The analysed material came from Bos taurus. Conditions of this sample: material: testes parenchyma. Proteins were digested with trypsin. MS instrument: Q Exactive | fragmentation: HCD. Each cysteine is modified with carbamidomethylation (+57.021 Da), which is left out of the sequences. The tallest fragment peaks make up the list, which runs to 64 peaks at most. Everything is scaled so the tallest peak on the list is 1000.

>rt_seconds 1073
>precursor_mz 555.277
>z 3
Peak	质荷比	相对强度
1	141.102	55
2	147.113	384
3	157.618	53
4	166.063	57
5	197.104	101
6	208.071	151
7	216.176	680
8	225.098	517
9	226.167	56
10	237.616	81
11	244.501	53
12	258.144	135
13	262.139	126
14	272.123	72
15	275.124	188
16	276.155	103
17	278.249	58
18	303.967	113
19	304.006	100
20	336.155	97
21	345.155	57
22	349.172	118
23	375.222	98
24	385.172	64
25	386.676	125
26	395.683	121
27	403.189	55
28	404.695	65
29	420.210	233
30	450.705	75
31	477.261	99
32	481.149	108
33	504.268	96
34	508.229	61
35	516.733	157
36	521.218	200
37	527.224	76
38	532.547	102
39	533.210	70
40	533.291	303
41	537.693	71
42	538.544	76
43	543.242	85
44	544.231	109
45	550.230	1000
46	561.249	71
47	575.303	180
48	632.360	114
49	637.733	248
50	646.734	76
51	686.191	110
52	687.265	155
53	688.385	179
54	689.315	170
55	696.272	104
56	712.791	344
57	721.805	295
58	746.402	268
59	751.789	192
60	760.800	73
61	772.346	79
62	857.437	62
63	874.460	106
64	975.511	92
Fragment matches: y1 (147.113); y5 (533.291); y7 (746.402); y4 (420.210); b2 (275.124); b6 (689.315); b9^2+ (516.733); y5-H2O^2+ (258.144); y2 (262.139); b7-H2O^2+ (386.676); b7^2+ (395.683); y3 (349.172); y6 (632.360); b5-NH3 (544.231); y8 (874.460); b6-H2O^2+ (336.155); y9 (975.511); b5-H2O (543.242); b4^2+ (237.616); b7-H2O (772.346); b8-H2O^2+ (450.705); b5-H2O^2+ (272.123); b5 (561.249); b3-H2O (385.172); y8-NH3 (857.437); b6^2+ (345.155); b3 (403.189)
Sequence: HHQASQTQNVIASDK
Chance of being right: 99%
Competing matches: -
Monoisotopic mass: 1662.8074 Da
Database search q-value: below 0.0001
Neutral mass: 1662.809 Da